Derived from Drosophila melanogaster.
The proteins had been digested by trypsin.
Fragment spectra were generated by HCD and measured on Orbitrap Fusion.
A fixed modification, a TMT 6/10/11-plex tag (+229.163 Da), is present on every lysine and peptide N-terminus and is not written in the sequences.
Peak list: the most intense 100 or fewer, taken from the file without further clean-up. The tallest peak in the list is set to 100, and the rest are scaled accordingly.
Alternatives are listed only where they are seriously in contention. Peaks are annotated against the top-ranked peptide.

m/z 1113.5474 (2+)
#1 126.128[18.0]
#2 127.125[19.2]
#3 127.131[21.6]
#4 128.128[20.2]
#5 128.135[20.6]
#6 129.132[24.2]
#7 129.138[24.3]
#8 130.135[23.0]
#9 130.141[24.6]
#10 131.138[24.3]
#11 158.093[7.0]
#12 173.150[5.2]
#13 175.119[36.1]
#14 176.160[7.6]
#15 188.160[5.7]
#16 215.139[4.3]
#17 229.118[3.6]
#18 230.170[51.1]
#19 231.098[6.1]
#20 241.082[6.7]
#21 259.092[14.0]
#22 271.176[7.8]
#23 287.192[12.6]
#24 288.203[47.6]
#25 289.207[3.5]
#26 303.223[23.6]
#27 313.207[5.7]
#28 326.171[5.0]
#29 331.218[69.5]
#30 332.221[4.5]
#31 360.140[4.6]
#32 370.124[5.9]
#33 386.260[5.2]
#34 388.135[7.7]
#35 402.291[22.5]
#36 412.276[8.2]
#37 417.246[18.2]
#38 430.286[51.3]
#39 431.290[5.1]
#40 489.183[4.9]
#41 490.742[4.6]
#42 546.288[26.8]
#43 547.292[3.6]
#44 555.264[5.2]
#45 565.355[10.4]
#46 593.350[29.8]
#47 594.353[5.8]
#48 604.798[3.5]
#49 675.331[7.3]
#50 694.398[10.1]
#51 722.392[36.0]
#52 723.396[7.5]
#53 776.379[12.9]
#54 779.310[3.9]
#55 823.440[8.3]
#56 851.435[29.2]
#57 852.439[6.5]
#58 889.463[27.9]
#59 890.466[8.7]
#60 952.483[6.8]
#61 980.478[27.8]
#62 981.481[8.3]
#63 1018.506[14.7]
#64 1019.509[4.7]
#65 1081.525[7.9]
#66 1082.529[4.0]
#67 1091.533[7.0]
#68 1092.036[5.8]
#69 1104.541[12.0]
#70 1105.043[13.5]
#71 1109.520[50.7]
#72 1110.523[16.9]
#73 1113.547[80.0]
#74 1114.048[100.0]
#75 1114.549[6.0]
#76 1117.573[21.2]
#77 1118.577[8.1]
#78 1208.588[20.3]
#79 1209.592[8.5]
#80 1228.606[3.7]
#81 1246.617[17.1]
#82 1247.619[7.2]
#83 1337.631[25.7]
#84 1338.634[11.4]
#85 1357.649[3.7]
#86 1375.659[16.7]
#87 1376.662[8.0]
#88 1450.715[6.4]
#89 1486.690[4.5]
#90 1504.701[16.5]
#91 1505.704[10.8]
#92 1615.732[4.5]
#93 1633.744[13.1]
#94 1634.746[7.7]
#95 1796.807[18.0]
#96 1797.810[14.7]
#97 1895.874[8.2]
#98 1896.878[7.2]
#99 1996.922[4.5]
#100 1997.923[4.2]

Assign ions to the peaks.
175.119 (y1 +R), 288.203 (y2 +I), 417.246 (y3 +E), 546.288 (y4 +E), 675.331 (y5 +E), 776.379 (y6 +T), 889.463 (y7 +L), 1018.506 (y8 +E), 1117.573 (y9 +V), 1246.617 (y10 +E), 1375.659 (y11 +E), 1504.701 (y12 +E), 1633.744 (y13 +E), 1796.807 (y14 +Y), 1895.874 (y15 +V), 331.218 (b1 +T), 430.286 (b2 +V), 593.350 (b3 +Y), 722.392 (b4 +E), 851.435 (b5 +E), 980.478 (b6 +E), 1109.520 (b7 +E), 1208.588 (b8 +V), 1337.631 (b9 +E), 1450.715 (b10 +L), 158.093 (y1-NH3), 271.176 (y2-NH3), 1228.606 (y10-H2O), 1357.649 (y11-H2O), 1486.690 (y12-H2O), 1615.732 (y13-H2O), 412.276 (b2-H2O), 303.223 (a1), 402.291 (a2), 565.355 (a3), 694.398 (a4), 823.440 (a5), 952.483 (a6), 1081.525 (a7), 1104.541 (prec-H2O(2+)), 1113.547 (prec(2+)), 215.139 (int(LT)), 229.118 (int(EV)), 231.098 (int(TE)), 241.082 (int(EE-H2O)), 259.092 (int(EE)), 360.140 (int(TEE)), 370.124 (int(EEE-H2O)), 388.135 (int(EEE)), 489.183 (int(TEEE)), 230.170 (whole tag), 126.128 (reporter), 127.125 (reporter), 127.131 (reporter), 128.128 (reporter), 128.135 (reporter), 129.132 (reporter), 129.138 (reporter), 130.135 (reporter), 130.141 (reporter), 131.138 (reporter), 289.207 (y2 isotope), 332.221 (b1 isotope), 431.290 (b2 isotope), 547.292 (y4 isotope), 594.353 (b3 isotope), 723.396 (b4 isotope), 852.439 (b5 isotope), 890.466 (y7 isotope), 981.481 (b6 isotope), 1019.509 (y8 isotope), 1082.529 (a7 isotope), 1105.043 (prec-H2O(2+) isotope), 1110.523 (b7 isotope), 1114.048 (prec(2+) isotope), 1114.549 (prec(2+) 2nd isotope), 1118.577 (y9 isotope), 1209.592 (b8 isotope), 1247.619 (y10 isotope), 1338.634 (b9 isotope), 1376.662 (y11 isotope), 1505.704 (y12 isotope), 1634.746 (y13 isotope), 1797.810 (y14 isotope), 1896.878 (y15 isotope)

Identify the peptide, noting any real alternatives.
TVYEEEEVELTEEEIR
Chance of being right: 0.99